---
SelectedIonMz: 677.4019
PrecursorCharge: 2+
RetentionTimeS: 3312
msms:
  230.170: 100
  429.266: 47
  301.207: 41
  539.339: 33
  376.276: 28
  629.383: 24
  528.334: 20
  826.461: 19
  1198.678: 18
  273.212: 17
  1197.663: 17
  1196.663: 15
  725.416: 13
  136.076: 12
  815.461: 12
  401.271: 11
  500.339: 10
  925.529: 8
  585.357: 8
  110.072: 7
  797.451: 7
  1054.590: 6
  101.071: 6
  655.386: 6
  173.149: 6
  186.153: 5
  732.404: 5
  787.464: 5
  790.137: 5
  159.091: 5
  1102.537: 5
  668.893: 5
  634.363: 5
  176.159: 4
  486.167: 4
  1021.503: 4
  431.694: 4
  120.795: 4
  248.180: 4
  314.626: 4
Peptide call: (+229.16)-AQVTWYK(+229.16)
Match confidence: 0.99
Competing matches: none found
Modifications: a TMT 6/10/11-plex tag on the N-terminus and a TMT 6/10/11-plex tag on K7 | Molecular formula: C59[13C]8H102N12[15N]2O15 | Calculated monoisotopic mass: 1352.7858 Da | Precursor error: +2.5 ppm | Cleavages seen: 6 of 6 | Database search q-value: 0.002 | Protein match: Basement membrane-specific heparan sulfate proteoglycan core protein (HSPG2, G1TN89) | Protein's organism: Oryctolagus cuniculus | Precursor neutral mass: 1352.789 Da | Specificity: one end was not made by the enzyme
Identified fragments: 101.071 [Imm-Q], 136.076 [Imm-Y], 159.091 [Imm-W], 230.170 [whole tag], 273.212 [a(1)], 301.207 [b(1)], 376.276 [y(1)], 401.271 [a(2)], 429.266 [b(2)], 500.339 [a(3)], 528.334 [b(3)], 539.339 [y(2)], 629.383 [b(4)], 668.893 [precursor-NH3++], 725.416 [y(3)], 787.464 [a(5)], 797.451 [b(5)-H2O], 815.461 [b(5)], 826.461 [y(4)], 925.529 [y(5)]

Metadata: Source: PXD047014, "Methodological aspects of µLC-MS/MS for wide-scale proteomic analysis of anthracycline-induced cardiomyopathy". Sample organism: Oryctolagus cuniculus. Conditions of this sample: strain: New Zealand White; material: left ventricular myocardium; tmt channels: daunorubicin-treated and saline control, 3 animals each. The digestion used trypsin. Fragmentation by HCD; spectra measured on Q Exactive.